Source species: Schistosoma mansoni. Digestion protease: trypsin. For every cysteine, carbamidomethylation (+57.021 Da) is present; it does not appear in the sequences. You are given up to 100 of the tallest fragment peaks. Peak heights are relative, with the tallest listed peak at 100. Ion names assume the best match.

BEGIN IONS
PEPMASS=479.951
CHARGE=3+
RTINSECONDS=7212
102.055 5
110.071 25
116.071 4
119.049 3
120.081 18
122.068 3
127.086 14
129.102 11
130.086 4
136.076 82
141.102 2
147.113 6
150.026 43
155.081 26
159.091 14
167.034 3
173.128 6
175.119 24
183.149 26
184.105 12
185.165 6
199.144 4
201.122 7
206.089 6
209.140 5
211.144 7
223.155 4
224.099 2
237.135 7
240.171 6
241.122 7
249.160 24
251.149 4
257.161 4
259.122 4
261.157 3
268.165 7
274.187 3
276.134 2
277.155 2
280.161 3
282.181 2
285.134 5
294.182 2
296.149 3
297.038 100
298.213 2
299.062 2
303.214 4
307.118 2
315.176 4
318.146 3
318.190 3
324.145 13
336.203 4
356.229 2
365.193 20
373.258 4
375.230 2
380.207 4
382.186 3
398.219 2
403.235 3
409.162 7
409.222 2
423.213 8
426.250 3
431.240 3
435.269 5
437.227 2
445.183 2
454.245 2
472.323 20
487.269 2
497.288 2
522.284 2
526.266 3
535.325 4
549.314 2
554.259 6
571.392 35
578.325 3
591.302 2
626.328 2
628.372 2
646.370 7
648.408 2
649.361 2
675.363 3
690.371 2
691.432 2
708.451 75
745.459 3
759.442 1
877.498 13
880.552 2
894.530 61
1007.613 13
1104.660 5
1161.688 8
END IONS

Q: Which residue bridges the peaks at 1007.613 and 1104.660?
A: The distance between the peaks is 97.047, which fits the residue mass of proline (P), 97.053.

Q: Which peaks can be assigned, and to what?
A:
immonium H 110.071
internal GP-CO 127.086
immonium Y 136.076
internal GP 155.081
immonium W 159.091
y1 175.119
internal PI-CO 183.149
internal VV 199.144
internal HV-CO 209.140
internal PI 211.144
internal HV 237.135
a2 249.160
y2-NH3 257.161
internal GPI 268.165
y2 274.187
b2 277.155
internal WH-CO 296.149
internal VVV 298.213
internal YGP 318.146
internal WH 324.145
internal HVV 336.203
y3-NH3 356.229
y3 373.258
internal WHV 423.213
internal HVVV 435.269
internal IWH 437.227
internal GPIW 454.245
y4 472.323
internal WHVV 522.284
y5 571.392
y6 708.451
y7-NH3 877.498
y7 894.530
y8 1007.613
y9 1104.660
y10 1161.688

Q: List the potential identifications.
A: IYGPIWHVVVVR (confidence 99%)

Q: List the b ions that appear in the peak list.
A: b2.

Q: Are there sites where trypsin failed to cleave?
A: None.

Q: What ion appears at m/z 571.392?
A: The ion y5 accounts for m/z 571.392: the last 5 residues (VVVVR), charge 1+.

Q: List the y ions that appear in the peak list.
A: y1, y2, y3, y4, y5, y6, y7, y8, y9 and y10.